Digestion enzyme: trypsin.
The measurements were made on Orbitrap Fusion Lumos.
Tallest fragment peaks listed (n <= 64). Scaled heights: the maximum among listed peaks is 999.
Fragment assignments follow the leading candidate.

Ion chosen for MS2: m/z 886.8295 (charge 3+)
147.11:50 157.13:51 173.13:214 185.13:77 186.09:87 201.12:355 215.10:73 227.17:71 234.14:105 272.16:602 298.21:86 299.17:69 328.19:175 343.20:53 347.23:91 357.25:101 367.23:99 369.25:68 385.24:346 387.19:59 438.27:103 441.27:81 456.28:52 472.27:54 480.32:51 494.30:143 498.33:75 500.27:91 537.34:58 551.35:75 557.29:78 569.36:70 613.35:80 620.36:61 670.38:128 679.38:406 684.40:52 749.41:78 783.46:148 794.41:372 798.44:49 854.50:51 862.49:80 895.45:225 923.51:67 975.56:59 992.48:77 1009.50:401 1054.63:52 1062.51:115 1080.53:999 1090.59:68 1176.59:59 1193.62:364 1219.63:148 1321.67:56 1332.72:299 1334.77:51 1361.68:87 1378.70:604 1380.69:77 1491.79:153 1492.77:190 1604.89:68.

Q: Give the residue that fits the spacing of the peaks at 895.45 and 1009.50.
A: The peaks are 114.05 apart, matching asparagine (N) with residue mass 114.04.

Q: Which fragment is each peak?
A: y1 147.11, y2 234.14, y3 347.23, y4 494.30, y6 679.38, y7 794.41, y8 895.45, y9 1009.50, y10 1080.53, y11 1193.62, y12 1321.67, y13 1378.70, y14 1491.79, b2 201.12, b3 272.16, b4 385.24, b5 498.33, b6 569.36, y9-NH3 992.48, y10-H2O 1062.51, y11-NH3 1176.59, y13-NH3 1361.68, b4-H2O 367.23, b5-H2O 480.32, b6-H2O 551.35, b10-H2O 923.51, a2 173.13, a4 357.25, internal IA-CO 157.13, internal IA 185.13, internal GQ 186.09, internal II 227.17, internal IAI 298.21, internal LGQ 299.17, internal AIIA 369.25, internal GSEL 387.19

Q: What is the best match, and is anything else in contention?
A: SIAIIAVGSELLLGQIANTN[Deamidated]GQFLSK (confident, 99%)